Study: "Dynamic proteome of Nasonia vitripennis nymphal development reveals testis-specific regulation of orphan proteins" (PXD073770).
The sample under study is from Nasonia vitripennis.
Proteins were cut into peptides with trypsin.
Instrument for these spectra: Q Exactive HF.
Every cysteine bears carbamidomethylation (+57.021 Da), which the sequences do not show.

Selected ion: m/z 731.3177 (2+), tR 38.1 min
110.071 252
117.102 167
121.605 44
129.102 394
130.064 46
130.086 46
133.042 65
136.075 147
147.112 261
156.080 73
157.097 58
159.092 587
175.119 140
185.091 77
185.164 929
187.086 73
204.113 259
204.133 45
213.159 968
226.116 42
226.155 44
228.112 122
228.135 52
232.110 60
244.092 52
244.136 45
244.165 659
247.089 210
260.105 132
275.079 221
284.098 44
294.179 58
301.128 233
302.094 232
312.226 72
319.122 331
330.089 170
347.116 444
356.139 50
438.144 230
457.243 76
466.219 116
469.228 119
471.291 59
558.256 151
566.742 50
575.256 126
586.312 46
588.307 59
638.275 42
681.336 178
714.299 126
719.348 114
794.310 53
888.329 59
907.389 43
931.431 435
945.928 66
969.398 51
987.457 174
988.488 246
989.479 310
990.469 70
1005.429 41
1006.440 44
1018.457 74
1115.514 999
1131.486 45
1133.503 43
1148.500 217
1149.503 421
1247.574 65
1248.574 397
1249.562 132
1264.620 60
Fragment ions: 1115.514 is y10, 159.092 is imm. W, 347.116 is b2, 931.431 is y8, 129.102 is y1-H2O, 319.122 is a2, 147.112 is y1, 558.256 is y10++, 466.219 is y8++, 719.348 is y6, 1018.457 is y9, 133.042 is imm. C(cam), 130.086 is y1-NH3, 638.275 is y11++
Proposed peptide: WCPSPDCNNAIK (0.99)
PTMs: only the fixed ones | Calculated monoisotopic mass: 1460.6177 Da | Intensity explained: 30% | Bond coverage: 6 of 11 | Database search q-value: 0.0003 | From protein: RBR-type E3 ubiquitin transferase (A0A7M7HDS0) | Location: 229-240 | Observed mass: 1460.621 Da | Residues whose order the peaks leave open: P5-D6, C7-I11